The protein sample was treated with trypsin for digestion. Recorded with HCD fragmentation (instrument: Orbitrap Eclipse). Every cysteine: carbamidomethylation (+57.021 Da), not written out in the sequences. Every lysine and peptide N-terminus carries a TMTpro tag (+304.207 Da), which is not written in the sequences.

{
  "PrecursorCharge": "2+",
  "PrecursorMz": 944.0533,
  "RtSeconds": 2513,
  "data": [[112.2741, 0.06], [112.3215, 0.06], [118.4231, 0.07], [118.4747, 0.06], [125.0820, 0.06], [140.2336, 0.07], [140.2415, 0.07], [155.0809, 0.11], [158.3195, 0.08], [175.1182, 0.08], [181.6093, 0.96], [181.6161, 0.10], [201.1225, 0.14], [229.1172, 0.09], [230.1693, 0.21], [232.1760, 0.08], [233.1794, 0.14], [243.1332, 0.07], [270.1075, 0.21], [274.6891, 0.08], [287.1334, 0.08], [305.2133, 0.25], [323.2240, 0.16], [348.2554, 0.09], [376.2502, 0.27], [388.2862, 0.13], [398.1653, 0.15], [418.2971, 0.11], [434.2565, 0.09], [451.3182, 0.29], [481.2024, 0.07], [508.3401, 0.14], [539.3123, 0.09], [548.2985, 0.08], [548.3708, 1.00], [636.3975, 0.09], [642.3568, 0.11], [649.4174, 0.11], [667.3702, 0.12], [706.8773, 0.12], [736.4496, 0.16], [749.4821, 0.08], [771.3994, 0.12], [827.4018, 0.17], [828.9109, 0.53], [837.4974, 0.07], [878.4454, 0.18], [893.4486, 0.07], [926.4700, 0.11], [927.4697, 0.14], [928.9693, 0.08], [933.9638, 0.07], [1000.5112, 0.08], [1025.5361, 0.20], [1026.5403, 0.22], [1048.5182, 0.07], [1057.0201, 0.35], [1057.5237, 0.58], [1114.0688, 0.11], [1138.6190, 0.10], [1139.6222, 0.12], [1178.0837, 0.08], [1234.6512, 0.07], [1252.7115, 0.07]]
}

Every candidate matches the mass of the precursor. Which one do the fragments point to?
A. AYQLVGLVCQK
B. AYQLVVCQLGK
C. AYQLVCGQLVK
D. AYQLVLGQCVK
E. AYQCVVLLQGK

E, namely AYQCVVLLQGK. Compare the matched b and y ions: 4 for A, 7 for B, 4 for C, 4 for D and 11 for E.

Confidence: 99%
Interpreted peaks: intact tag at 305.2133 | a1 at 348.2554 | b1 at 376.2502 | y1 at 451.3182 | y2 at 508.3401 | b2 at 539.3123 | y3 at 636.3975 | b3 at 667.3702 | y4 at 749.4821 | b4 at 827.4018 | b5 at 926.4700 | b6 at 1025.5361 | b6 13C at 1026.5403 | b7 at 1138.6190 | b7 13C at 1139.6222
Further peaks fit a co-eluting peptide: ENSESKEEDVEIDIELAPGDQTSTPK, 4+, precursor 943.99. Ions: b2 at 548.2985 | y2 at 548.3708 | y3 at 649.4174 | y4 at 736.4496 | y5 at 837.4974 | y9 at 1234.6512